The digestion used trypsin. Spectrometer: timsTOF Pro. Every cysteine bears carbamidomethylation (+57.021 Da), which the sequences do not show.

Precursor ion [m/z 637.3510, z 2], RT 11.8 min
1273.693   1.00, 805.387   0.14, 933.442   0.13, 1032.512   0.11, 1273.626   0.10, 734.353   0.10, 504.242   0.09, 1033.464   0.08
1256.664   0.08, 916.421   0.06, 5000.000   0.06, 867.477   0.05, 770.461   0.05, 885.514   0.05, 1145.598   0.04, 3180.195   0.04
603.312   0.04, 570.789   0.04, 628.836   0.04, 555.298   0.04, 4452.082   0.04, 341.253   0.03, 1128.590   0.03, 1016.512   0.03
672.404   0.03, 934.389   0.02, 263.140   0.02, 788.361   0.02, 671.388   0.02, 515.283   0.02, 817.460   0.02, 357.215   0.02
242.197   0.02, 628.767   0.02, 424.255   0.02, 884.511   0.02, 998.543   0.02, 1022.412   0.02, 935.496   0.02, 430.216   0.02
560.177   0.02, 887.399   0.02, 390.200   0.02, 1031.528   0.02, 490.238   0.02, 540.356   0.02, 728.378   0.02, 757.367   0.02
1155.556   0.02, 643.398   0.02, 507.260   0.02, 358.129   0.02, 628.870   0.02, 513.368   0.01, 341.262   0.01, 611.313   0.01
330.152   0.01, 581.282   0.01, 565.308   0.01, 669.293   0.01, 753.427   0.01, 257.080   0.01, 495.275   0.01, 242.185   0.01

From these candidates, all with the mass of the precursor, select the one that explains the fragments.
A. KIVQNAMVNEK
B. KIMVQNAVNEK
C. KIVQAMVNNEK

Select C (KIVQAMVNNEK).

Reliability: 99%
Assigned peaks:
ion	m/z
prec	1273.693
y7	805.387
y8	933.442
y9	1032.512
y6	734.353
y4	504.242
y8-NH3	916.421
b8-NH3	867.477
b7	770.461
y10	1145.598
y5	603.312
prec-NH3²⁺	628.836
b10-H2O²⁺	555.298
b3	341.253
y10-NH3	1128.590
y7-NH3	788.361
b6	671.388
b8	884.511
b9	998.543
y3	390.200
b5	540.356
a6	643.398
b7-NH3	753.427
b2	242.185